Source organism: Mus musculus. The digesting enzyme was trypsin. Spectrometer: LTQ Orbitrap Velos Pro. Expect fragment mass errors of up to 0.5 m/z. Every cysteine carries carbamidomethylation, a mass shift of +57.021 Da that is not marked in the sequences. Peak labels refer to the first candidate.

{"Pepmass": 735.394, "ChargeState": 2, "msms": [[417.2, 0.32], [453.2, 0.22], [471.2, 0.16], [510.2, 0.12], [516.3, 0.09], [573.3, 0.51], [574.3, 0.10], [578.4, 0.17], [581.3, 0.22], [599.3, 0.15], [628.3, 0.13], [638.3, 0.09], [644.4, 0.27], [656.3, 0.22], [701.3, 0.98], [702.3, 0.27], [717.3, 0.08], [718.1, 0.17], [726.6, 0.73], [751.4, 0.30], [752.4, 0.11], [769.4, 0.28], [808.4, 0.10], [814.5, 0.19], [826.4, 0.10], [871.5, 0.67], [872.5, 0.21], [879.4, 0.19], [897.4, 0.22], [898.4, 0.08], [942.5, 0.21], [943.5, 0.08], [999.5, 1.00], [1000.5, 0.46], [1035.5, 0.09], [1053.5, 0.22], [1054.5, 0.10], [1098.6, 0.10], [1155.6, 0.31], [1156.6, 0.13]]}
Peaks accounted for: 417.2 (y3 +NQR) | 644.4 (y6 +GGL) | 701.3 (y7 +G) | 814.5 (y8 +L) | 871.5 (y9 +G) | 942.5 (y10 +A) | 999.5 (y11 +G) | 1098.6 (y12 +V) | 1155.6 (y13 +G) | 578.4 (y13++) | 471.2 (b6) | 599.3 (b8 +GA) | 656.3 (b9 +G) | 769.4 (b10 +L) | 826.4 (b11 +G) | 1053.5 (b14 +GGL) | 453.2 (b6-H2O) | 510.2 (b7-H2O) | 581.3 (b8-H2O) | 638.3 (b9-H2O) | 751.4 (b10-H2O) | 808.4 (b11-H2O) | 1035.5 (b14-H2O) | 726.6 (prec-H2O++) | 702.3 (y7 iso1) | 752.4 (b10-H2O iso1) | 872.5 (y9 iso1) | 943.5 (y10 iso1) | 1000.5 (y11 iso1) | 1054.5 (b14 iso1) | 1156.6 (y13 iso1)
Candidate: ASGVGVGAGLGGGLNQR
Estimated probability: 0.99
Other contenders: none found
Theoretical neutral mass: 1468.7746 Da
Bonds covered: 9 of 16
Protein match: Transcription factor SOX-2 (Sox2, P48432)
Organism: Mus musculus
Measured neutral mass: 1468.773 Da
Specificity: one end was not made by the enzyme
Residues whose order the peaks leave open: A1-V4, G12-L14, N15-R17